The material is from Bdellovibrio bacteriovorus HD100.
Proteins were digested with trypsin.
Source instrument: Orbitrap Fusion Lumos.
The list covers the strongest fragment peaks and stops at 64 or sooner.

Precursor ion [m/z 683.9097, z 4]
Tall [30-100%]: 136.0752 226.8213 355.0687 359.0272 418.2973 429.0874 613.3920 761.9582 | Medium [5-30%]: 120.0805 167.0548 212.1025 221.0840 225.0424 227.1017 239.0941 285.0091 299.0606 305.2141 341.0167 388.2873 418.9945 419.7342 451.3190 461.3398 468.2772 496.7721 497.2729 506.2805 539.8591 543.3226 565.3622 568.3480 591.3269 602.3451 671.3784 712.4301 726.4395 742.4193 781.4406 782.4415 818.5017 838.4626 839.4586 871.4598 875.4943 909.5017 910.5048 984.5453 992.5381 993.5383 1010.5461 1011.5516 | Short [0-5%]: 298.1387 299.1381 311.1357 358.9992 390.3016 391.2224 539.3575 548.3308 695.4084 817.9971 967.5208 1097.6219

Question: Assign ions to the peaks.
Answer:
613.3920: b5++
761.9582: b8++
726.4395: b7++
818.5017: b9++
543.3226: y5+
539.8591: b4++
871.4598: y8+
742.4193: y7+
984.5453: y9+
671.3784: y6+
305.2141: whole tag
120.0805: F immonium
298.1387: PEA internal
967.5208: y9-NH3+
1097.6219: y10+

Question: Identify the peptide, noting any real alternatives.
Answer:
* [TMTpro]-K[TMTpro]LEVFPEALLIEAQPLTGR: 0.99
Likely co-fragmented peptide: [TMTpro]-YVDVGATYYFNK[TMTpro] [z=3] - y1+ 451.3190, y2+ 565.3622, y3+ 712.4301, b4+ 781.4406, b5+ 838.4626, y4+ 875.4943, b6+ 909.5017, b7+ 1010.5461